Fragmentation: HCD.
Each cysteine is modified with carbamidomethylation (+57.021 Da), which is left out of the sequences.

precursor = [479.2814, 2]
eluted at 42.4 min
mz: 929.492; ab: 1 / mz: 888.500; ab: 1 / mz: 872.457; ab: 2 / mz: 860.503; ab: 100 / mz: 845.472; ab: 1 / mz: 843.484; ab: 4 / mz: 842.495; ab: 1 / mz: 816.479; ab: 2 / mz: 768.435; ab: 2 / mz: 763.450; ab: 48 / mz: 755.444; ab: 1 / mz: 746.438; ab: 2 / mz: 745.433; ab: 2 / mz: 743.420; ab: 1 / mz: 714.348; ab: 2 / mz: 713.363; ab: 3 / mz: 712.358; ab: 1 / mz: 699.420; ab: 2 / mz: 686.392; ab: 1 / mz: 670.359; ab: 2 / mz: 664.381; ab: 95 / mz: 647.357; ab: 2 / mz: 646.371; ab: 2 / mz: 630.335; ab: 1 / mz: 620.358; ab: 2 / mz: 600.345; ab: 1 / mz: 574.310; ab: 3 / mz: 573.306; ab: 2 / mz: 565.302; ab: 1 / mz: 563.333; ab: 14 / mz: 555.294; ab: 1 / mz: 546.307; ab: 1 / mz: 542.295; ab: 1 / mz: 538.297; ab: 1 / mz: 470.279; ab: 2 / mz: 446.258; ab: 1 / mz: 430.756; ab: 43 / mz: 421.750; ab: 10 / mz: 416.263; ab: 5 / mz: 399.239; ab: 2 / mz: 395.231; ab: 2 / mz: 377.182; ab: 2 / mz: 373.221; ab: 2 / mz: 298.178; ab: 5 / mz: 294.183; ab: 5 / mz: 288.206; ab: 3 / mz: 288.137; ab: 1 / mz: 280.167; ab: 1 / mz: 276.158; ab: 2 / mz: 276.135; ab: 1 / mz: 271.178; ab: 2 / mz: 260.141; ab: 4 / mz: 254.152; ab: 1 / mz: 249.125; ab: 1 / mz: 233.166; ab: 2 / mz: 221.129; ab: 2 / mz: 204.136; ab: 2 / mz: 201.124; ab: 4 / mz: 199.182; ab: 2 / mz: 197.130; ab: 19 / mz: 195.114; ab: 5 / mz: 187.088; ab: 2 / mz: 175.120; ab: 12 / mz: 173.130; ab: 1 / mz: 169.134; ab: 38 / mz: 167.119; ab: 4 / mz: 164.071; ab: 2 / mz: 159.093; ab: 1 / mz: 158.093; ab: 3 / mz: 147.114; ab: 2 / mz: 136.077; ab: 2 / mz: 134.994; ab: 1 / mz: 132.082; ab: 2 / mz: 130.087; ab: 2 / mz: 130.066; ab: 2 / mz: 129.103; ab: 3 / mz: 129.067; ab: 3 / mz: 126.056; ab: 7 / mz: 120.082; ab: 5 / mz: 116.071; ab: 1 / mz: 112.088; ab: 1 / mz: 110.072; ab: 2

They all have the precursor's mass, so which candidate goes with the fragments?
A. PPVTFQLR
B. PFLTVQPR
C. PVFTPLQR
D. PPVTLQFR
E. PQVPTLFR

A
In terms of matched b and y ions, the counts are 13 for A, 5 for B, 6 for C, 9 for D and 3 for E.

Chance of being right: 99%
Fragment ions: 112.088 [imm(R-NH3)]; 120.082 [imm(F)]; 158.093 [y1-NH3]; 167.119 [a2]; 169.134 [int. PV-CO]; 173.130 [int. VT-CO]; 175.120 [y1]; 195.114 [b2]; 197.130 [int. PV]; 201.124 [int. VT]; 221.129 [int. TF-CO]; 249.125 [int. TF]; 271.178 [y2-NH3]; 276.135 [int. FQ]; 280.167 [int. PVT-H2O]; 288.206 [y2]; 294.183 [b3]; 298.178 [int. PVT]; 373.221 [y6-H2O++]; 377.182 [int. TFQ]; 395.231 [b4]; 399.239 [y3-NH3]; 416.263 [y3]; 421.750 [y7-H2O++]; 430.756 [y7++]; 470.279 [p-H2O++]; 542.295 [b5]; 546.307 [y4-NH3]; 563.333 [y4]; 573.306 [int. PVTFQ]; 646.371 [y5-H2O]; 647.357 [y5-NH3]; 664.381 [y5]; 670.359 [b6]; 686.392 [int. PVTFQL]; 745.433 [y6-H2O]; 763.450 [y6]; 842.495 [y7-H2O]; 843.484 [y7-NH3]; 860.503 [y7]